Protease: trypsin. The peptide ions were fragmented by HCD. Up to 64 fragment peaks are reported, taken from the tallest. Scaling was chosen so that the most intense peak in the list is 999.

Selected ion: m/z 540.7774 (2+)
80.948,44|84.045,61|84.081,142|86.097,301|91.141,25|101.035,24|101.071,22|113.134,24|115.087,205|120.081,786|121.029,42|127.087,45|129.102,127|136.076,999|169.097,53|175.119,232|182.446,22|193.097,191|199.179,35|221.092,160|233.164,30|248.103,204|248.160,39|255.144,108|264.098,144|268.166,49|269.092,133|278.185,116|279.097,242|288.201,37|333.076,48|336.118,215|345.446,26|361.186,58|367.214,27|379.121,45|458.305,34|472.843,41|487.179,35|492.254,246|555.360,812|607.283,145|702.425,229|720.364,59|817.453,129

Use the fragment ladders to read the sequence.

Precursor at m/z 540.7774 and 2+, hence neutral mass 1079.540 Da.

y series, reading in from the C-terminus, initial value water plus a proton (19.018):
y1 175.119: +156.101 = R
y2 288.201: +113.082 = L/I
y4 458.305: +170.104 = a gap that fits A + V, or G + L/I (order open)
y5 555.360: +97.055 = P
y6 702.425: +147.065 = F
y7 817.453: +115.028 = D
Taking the last y ion from MH+ leaves 263.09 = a gap, not read here

Stepping through the b ions from the N-terminus, beginning from a proton (1.007):
b1 101.035: +100.028 = G with the terminal +43.01
b2 264.098: +163.063 = Y
b3 379.121: +115.023 = D

Sequence with mass gaps: [+43.0058]-GYDFP[170.104 Da]LR. L stands for leucine or isoleucine, which have the same mass.

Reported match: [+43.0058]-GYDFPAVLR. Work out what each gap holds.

170.104: AV, 170.106 by calculation
Its calculated mass is 1079.540 Da, and the precursor gives 1079.540.

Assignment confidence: 99%
Explained peaks:
- imm. L/I, 86.097
- b1, 101.035
- imm. F, 120.081
- imm. Y, 136.076
- internal PA, 169.097
- y1, 175.119
- b2, 264.098
- internal PAV, 268.166
- y5++, 278.185
- internal YD, 279.097
- y2, 288.201
- b3, 379.121
- y4, 458.305
- y5, 555.360
- y6, 702.425
- y7, 817.453